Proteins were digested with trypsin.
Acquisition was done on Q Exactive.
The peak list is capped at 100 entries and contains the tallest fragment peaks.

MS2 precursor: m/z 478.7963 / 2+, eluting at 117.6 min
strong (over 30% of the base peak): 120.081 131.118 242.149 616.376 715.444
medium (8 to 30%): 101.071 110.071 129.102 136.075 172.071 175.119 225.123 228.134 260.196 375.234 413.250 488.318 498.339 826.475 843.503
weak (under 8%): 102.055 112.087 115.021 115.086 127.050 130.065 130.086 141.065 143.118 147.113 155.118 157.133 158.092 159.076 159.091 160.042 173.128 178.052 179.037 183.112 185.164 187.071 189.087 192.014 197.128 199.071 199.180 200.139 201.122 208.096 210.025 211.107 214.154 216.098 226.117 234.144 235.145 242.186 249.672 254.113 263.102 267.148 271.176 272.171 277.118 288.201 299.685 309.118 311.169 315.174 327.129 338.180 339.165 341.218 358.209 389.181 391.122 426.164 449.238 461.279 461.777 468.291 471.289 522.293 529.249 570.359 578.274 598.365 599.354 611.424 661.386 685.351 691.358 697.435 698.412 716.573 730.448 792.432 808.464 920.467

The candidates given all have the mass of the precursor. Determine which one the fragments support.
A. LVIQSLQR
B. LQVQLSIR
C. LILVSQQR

Choice B, LQVQLSIR. Matched b and y ions per candidate: 2 for A, 9 for B and 2 for C.

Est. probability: 0.99
Peak identities:
101.071	immonium Q
112.087	immonium R-NH3
158.092	y1-NH3
173.128	int. LS-CO
175.119	y1
183.112	int. LS-H2O
200.139	int. QV-CO
201.122	int. LS
214.154	a2
225.123	b2-NH3
228.134	int. QV
242.149	b2
271.176	y2-NH3
288.201	y2
299.685	y5-H2O^2
341.218	b3
358.209	y3-NH3
375.234	y3
413.250	y7-H2O^2
471.289	y4-NH3
488.318	y4
598.365	y5-H2O
599.354	y5-NH3
616.376	y5
697.435	y6-H2O
698.412	y6-NH3
715.444	y6
826.475	y7-NH3
843.503	y7